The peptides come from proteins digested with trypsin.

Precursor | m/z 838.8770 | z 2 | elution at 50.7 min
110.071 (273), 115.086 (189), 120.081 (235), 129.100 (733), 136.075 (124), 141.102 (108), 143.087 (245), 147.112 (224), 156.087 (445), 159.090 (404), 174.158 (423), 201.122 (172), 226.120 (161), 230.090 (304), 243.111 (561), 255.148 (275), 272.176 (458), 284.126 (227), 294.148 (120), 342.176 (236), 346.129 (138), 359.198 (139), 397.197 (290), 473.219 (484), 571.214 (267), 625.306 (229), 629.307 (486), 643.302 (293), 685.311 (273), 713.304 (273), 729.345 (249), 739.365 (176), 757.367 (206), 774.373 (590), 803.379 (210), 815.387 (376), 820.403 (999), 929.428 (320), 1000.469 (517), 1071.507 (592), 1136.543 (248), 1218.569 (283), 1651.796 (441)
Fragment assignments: immonium H 110.071, a2 115.086, immonium F 120.081, immonium W 159.090, y2 243.111, y3 342.176, y4 473.219, y6 629.307, y7 815.387, y8 929.428, y9 1000.469, y10 1071.507, y11 1218.569
What it could be:
1. AANDSFAANWGVMVSH (confidence 99%)
Modified residues: none; Molecular formula: C73H105N21O23S; Error: -1.1 ppm; Explained intensity: 35%; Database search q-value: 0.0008; Precursor neutral mass: 1675.739 Da; Peptide ends: one end was not made by the enzyme